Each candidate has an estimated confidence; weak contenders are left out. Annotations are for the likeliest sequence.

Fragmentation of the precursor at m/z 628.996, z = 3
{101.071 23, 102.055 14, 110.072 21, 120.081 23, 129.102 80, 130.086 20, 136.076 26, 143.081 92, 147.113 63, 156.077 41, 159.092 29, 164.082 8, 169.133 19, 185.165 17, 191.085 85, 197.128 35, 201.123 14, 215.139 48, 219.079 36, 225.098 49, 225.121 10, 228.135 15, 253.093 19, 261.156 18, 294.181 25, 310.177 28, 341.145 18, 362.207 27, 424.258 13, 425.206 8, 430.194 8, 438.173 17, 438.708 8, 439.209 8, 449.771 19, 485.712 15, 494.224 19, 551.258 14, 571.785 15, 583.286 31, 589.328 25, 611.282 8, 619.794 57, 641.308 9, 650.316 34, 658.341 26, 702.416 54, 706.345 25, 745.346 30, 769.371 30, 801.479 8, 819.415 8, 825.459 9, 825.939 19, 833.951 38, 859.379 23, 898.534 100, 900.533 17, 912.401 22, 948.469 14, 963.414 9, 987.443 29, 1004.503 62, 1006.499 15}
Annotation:
ion	m/z
y1 +K	147.11
y2 +N	261.16
y3 +T	362.21
y5 +NI	589.33
y6 +L	702.42
y7 +V	801.48
y8 +P	898.53
y8^2	449.77
y15^2	833.95
b2 +SM	219.08
b7	745.35
b8 +N	859.38
b8^2	430.19
b9 +Q	987.44
b9^2	494.22
y1-H2O	129.10
y1-NH3	130.09
b9-NH3^2	485.71
b11-H2O^2	583.29
a2	191.09
Imm-Q	101.07
Likeliest peptide: SMANRGQNQPVLNITNK [secure, 99%]
Monoisotopic mass: 1883.9636 Da | Share of listed intensity explained: 43% | Cleavages seen: 10 of 16 | Protein match: Carbamoyl-phosphate synthase [ammonia], mitochondrial (CPS1, P31327) | Protein's organism: Homo sapiens | Precursor neutral mass: 1883.966 Da

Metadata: The analysed material came from Homo sapiens. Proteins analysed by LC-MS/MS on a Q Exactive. Experimental condition: method: Q Exactive, LC-MS/MS. Fragmentation = HCD.